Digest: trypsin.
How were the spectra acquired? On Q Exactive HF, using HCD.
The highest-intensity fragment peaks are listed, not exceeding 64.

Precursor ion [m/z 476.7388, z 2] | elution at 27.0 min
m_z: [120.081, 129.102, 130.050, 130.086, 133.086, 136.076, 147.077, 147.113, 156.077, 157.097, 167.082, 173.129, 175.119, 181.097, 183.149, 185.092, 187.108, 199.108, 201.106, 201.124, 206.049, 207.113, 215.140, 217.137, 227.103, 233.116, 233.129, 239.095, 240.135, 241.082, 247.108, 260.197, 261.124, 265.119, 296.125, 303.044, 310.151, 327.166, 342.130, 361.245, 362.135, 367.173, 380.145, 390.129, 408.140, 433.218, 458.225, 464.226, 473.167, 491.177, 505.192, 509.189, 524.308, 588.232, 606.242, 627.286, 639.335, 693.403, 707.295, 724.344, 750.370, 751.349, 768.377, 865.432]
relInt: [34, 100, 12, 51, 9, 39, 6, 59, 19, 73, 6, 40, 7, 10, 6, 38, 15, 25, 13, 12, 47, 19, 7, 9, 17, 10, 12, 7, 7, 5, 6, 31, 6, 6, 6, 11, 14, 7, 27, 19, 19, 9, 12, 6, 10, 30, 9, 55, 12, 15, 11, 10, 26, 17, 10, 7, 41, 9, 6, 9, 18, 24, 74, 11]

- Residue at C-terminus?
  The residue is lysine (K).

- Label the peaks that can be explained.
  m/z 147.113: y1
m/z 260.197: y2
m/z 361.245: y3
m/z 524.308: y4
m/z 639.335: y5
m/z 768.377: y6
m/z 865.432: y7
m/z 433.218: y7(2+)
m/z 185.092: b2
m/z 129.102: y1-18
m/z 130.086: y1-17
m/z 750.370: y6-18
m/z 751.349: y6-17
m/z 167.082: b2-18
m/z 296.125: b3-18
m/z 157.097: a2
m/z 199.108: int(PE-28)
m/z 215.140: int(TL)
m/z 227.103: int(PE)
m/z 247.108: int(YT-18)
m/z 265.119: int(YT)
m/z 342.130: int(PED)
m/z 362.135: int(DYT-18)
m/z 380.145: int(DYT)
m/z 390.129: int(EDY-18)
m/z 408.140: int(EDY)
m/z 505.192: int(PEDY)
m/z 509.189: int(EDYT)
m/z 606.242: int(PEDYT)
m/z 136.076: imm(Y)

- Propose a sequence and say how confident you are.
  SPEDYTLK
ID confidence: very high
Also possible: -

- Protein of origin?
  Cathepsin D (CTSD, P07339), residues 350 to 357.

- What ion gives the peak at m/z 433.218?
  m/z: 433.218 | Ion: y7(2+) | Description: the last 7 residues (PEDYTLK), charge 2+